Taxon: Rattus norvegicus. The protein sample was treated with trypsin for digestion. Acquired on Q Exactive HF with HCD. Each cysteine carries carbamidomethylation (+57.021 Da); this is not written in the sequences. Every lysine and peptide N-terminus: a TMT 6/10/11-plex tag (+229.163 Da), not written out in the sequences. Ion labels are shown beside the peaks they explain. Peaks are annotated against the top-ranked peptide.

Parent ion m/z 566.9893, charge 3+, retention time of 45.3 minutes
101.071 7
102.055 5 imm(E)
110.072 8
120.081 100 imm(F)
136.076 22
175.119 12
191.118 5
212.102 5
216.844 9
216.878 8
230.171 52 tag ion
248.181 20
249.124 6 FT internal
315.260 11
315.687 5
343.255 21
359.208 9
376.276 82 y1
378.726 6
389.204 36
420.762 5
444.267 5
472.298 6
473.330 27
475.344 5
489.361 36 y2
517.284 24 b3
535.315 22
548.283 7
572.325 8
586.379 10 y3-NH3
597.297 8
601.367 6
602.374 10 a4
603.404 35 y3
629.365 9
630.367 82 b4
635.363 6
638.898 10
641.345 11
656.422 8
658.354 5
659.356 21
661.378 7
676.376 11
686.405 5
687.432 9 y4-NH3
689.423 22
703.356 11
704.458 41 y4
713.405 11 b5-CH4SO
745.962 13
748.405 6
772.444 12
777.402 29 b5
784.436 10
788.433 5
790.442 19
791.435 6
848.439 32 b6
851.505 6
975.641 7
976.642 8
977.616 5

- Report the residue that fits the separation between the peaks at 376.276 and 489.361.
  The two peaks differ by 113.085; this matches leucine or isoleucine (L/I), residue mass 113.084.

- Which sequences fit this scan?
  ETGLM(ox)AFTNLK (secure)